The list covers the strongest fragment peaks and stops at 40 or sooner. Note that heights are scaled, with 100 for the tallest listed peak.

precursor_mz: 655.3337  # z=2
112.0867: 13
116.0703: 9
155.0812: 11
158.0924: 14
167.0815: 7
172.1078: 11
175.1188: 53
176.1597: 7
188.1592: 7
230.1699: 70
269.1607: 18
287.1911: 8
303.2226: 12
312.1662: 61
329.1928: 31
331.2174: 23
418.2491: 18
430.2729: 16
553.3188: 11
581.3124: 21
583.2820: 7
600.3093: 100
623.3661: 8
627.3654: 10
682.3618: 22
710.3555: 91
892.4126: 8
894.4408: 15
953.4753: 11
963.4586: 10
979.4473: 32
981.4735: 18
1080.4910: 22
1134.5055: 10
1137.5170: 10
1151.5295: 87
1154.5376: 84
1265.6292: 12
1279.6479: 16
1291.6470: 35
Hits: {"(tmt)-TSYQ(deam)PSSPGR": 0.99}
Mods: a TMT 6/10/11-plex tag on the N-terminus and deamidation on Q4; Molecular formula: C53[13C]4H89N14[15N]O20; Monoisotopic mass: 1308.6513 Da; Mass error: +1.2 ppm; From protein: Tripartite motif-containing protein 29 (TRIM29, Q14134); Residues: 483-492
Peak annotations: 175.1188 [y1], 329.1928 [y3], 600.3093 [y6], 892.4126 [y8], 979.4473 [y9], 331.2174 [b1], 418.2491 [b2], 581.3124 [b3], 710.3555 [b4], 894.4408 [b6], 981.4735 [b7], 158.0924 [y1-NH3], 312.1662 [y3-NH3], 583.2820 [y6-NH3], 963.4586 [b7-H2O], 303.2226 [a1], 553.3188 [a3], 682.3618 [a4], 953.4753 [a7], 155.0812 [internal PG], 112.0867 [immonium R-NH3], 230.1699 [intact tag]

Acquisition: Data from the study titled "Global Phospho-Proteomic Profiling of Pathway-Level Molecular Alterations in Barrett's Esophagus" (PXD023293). The sample analysed here came from Homo sapiens. Sample details: material: esophageal biopsy; multiplexed: Barrett's esophagus, paired adjacent normal and non-Barrett's control biopsies. The digestion used trypsin. The spectra were recorded on Q Exactive HF-X. These are deconvoluted peaks, so an ion of higher charge, the precursor included, can appear at its 1+ m/z.